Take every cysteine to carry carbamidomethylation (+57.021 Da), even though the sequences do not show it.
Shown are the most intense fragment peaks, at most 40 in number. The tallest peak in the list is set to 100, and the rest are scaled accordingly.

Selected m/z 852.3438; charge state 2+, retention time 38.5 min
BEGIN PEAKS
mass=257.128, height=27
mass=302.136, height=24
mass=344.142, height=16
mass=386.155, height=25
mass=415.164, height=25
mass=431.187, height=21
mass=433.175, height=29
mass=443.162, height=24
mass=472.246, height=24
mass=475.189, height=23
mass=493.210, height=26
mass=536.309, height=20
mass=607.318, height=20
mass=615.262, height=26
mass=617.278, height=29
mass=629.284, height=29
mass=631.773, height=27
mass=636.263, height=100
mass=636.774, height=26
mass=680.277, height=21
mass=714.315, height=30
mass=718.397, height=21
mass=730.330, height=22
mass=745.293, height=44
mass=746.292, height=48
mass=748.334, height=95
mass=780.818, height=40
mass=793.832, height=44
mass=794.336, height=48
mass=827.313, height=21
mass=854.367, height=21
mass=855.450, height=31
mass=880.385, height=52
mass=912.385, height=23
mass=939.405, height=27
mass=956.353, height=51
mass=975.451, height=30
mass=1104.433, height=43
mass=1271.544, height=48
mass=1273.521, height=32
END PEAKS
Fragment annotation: y8 956.353, y11^2+ +PAF 636.263, y13^2+ +MS 745.293, b4 433.175, b7 +PAF 748.334, b4-H2O 415.164, b7-H2O 730.330
Shortlist:
1. DVMSPAFPEGPCMHE (weak, 60%)

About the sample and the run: Taxon: Caulobacter vibrioides NA1000. The sample: strain: NA1000; medium: PYE. Enzyme used for proteolysis: trypsin. Instrument: timsTOF Pro.